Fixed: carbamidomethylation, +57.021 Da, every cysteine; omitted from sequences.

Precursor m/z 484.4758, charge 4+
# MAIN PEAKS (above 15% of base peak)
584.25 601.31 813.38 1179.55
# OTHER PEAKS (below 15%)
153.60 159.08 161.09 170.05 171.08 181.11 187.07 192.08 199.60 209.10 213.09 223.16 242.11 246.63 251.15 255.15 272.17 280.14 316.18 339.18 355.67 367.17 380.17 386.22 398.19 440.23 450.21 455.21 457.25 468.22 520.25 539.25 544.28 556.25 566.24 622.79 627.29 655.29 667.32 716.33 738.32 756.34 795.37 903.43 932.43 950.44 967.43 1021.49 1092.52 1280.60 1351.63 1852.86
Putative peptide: HIM(+15.99)GEATSAAHPDGSANPR
Est. probability: 99%
Modified residues: oxidation on M3
Chemical formula: C78H123N27O29S
Theoretical neutral mass: 1933.8701 Da
Share of listed intensity explained: 91%
Bond coverage: 17 of 18
Stretches of unproven order: P18-R19
Identified fragments:
813.38: y8
1179.55: y12
584.25: b5
601.31: y6
520.25: b5-CH4SO
655.29: b6
950.44: y9
716.33: y7
455.21: b4
251.15: b2
1092.52: y11
1280.60: y13
223.16: a2
367.17: internal SAAH
556.25: a5
209.10: internal AH
1021.49: y10
1351.63: y14
398.19: b3
272.17: y2
380.17: b3-H2O
280.14: internal AAH
255.15: y2-NH3
932.43: y9-H2O
187.07: internal GE
457.25: y4
181.11: internal AH-CO
199.60: b3^2
440.23: y4-NH3
667.32: y14-H2O^2
967.43: b10-H2O
213.09: internal PD
159.08: internal SA
544.28: y5
450.21: y18^4
566.24: b5-H2O
386.22: y3
627.29: a6
756.34: b7
795.37: y8-H2O
738.32: b7-H2O

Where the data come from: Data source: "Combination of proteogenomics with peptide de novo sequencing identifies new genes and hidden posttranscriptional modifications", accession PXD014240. Organism: Sordaria macrospora. Sample details: strain: R19027 (wild type); genotype: wild type; genome: PRJNA391581; material: mycelium; time: 7 days; medium: BMM liquid medium; method: trypsin digestion, pH 8. The digesting enzyme was trypsin.